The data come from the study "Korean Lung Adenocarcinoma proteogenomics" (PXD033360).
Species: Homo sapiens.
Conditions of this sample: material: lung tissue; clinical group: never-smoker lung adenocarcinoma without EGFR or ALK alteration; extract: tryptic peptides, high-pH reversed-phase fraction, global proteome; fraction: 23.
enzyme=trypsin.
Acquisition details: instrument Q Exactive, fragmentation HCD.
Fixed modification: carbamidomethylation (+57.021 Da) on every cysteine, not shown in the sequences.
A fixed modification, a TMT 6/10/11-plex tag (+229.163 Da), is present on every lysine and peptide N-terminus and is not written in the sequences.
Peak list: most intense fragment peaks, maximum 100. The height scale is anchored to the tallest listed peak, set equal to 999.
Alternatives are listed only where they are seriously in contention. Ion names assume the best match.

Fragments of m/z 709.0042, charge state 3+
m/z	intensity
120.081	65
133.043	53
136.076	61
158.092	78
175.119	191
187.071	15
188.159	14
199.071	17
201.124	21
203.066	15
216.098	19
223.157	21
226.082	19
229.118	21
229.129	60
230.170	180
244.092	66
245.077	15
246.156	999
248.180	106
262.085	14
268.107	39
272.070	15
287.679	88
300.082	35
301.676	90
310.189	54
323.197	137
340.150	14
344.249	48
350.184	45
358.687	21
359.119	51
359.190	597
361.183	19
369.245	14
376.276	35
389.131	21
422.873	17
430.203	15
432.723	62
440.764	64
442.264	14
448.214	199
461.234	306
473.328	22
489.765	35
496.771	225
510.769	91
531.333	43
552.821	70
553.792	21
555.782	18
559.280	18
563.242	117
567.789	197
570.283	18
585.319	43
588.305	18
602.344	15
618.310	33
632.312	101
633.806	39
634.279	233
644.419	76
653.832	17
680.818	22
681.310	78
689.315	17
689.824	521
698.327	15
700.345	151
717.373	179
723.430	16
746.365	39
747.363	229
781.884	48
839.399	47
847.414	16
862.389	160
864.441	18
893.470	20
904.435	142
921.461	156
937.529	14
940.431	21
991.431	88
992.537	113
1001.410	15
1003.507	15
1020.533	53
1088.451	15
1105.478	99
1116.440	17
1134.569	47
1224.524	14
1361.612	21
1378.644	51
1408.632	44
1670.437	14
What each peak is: 175.119 is y1+, 246.156 is y2+, 361.183 is y3+, 448.214 is y4+, 563.242 is y5+, 634.279 is y6+, 747.363 is y7+, 862.389 is y8+, 991.431 is y9+, 1105.478 is y10+, 1408.632 is y13+, 602.344 is b3+, 301.676 is b3++, 717.373 is b4+, 359.190 is b4++, 864.441 is b5+, 432.723 is b5++, 921.461 is b6+, 461.234 is b6++, 1020.533 is b7+, 510.769 is b7++, 1134.569 is b8+, 567.789 is b8++, 632.312 is b9++, 1378.644 is b10+, 689.824 is b10++, 746.365 is b11++, 781.884 is b12++, 839.399 is b13++, 940.431 is b15++, 158.092 is y1-NH3+, 229.129 is y2-NH3+, 430.203 is y4-H2O+, 216.098 is y4-NH3++, 1088.451 is y10-NH3+, 585.319 is b3-NH3+, 700.345 is b4-NH3+, 350.184 is b4-H2O++, 847.414 is b5-NH3+, 904.435 is b6-NH3+, 1003.507 is b7-NH3+, 559.280 is b8-NH3++, 1361.612 is b10-NH3+, 680.818 is b10-H2O++, 681.310 is b10-NH3++, 893.470 is a6+, 992.537 is a7+, 187.071 is internal AD, 201.124 is internal DL-CO, 203.066 is internal DS, 226.082 is internal NE-H2O, 229.118 is internal DL, 244.092 is internal NE, 245.077 is internal ED, 359.119 is internal NED, 389.131 is internal ADSD, 120.081 is F immonium, 230.170 is cleaved tag
Putative peptide: RSEDFGVNEDLADSDAR
Estimated probability: 99%
Alternative assignments: none found
Modified residues: only the fixed ones
Chemical formula: C84[13C]4H138N25[15N]O35
Monoisotopic mass: 2123.9922 Da
Error: -0.7 ppm
Bonds covered: 14 of 16
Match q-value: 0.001
Protein match: Annexin A1 (ANXA1, P04083)
Observed mass: 2123.991 Da
Termini: one end was not made by the enzyme
Residues whose order the peaks leave open: R1-E3